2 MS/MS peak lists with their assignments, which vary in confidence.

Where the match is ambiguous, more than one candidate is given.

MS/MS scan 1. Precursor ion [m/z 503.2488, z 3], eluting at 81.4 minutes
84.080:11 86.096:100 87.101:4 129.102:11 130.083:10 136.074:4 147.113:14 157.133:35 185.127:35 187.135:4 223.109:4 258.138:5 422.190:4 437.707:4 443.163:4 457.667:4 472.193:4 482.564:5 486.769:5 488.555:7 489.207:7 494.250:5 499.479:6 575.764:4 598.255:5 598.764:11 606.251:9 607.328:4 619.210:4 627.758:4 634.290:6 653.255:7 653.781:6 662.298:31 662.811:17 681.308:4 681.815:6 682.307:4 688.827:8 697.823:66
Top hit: unassigned

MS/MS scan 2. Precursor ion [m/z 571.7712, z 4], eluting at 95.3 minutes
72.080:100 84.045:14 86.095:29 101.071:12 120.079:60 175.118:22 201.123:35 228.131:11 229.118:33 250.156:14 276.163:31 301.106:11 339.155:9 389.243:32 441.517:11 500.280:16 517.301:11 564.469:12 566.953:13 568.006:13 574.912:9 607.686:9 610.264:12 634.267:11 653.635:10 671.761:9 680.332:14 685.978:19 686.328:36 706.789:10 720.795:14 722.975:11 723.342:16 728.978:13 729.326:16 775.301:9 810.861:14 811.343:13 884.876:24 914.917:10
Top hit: VEVQPEMIGHYLGEFQLTR plus a calcium ion in place of two protons (+37.947 Da), site not determined
Estimated confidence: 0.40
What each peak is:
V immonium: 72.080
E-H2O immonium: 84.045
L/I immonium: 86.095
Q immonium: 101.071
F immonium: 120.079
y1: 175.118
a2: 201.123
internal-VQ: 228.131
b2: 229.118
y4-H2O²⁺: 250.156
y2: 276.163
y3: 389.243
y4-NH3: 500.280
y4: 517.301
y17³⁺: 685.978
b14²⁺: 810.861
y15²⁺: 914.917

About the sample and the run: Sample from Haloferax mediterranei ATCC 33500. Experimental condition: strain: R-4 (ATCC 33500); material: membrane fraction (detergent micelles); genotype: wild type; treatment: anaerobic with 50 mM nitrate (denitrifying); time: 6 days anaerobic incubation; medium: 20% salt water with 0.5% yeast extract; extract: Triton X-100 solubilised membrane proteins; method: reversed-phase peptide LC, positive ESI QTOF, Auto MS/MS. enzyme=trypsin. Method used for fragmentation: CID.